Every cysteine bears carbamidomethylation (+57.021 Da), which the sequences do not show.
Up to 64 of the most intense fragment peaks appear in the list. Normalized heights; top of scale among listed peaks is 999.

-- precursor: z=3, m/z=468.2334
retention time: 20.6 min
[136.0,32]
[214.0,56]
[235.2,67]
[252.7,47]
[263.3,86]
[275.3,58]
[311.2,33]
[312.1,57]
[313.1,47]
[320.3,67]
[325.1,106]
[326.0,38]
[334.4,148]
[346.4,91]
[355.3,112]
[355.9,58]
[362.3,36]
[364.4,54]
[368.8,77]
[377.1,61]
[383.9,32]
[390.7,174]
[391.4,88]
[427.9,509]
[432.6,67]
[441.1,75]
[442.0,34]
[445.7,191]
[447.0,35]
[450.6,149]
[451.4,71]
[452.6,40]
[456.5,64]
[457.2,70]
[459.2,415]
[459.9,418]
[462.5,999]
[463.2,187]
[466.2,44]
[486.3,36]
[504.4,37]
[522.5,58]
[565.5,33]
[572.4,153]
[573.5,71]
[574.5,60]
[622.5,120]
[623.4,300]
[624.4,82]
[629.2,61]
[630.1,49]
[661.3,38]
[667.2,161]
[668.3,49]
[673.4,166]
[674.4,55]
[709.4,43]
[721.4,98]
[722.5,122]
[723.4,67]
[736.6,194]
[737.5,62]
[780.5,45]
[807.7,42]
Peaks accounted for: 623.4 y5, 736.6 y6 +I, 368.8 y6++, 450.6 y7++ +Y, 667.2 b5, 334.4 b5++, 780.5 b6 +I, 390.7 b6++, 486.3 b4-H2O, 462.5 p-H2O+++, 136.0 Y immonium, 624.4 y5 13C, 668.3 b5 13C, 737.5 y6 13C
Matches:
1) HHQTYITNFNK (99%)
Monoisotopic mass: 1401.6789 Da | Mass error: -0.4 ppm | Cleavages seen: 3 of 10 | Measured neutral mass: 1401.678 Da | Residues the ladder does not order: H1-T4, T7-K11

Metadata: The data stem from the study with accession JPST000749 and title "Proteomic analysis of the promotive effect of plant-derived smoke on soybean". Sample conditions: organism: Glycine max (soybean). Cleavage enzyme: trypsin. The instrument was LTQ Orbitrap. MS2 resolution: low (0.5 m/z tolerance).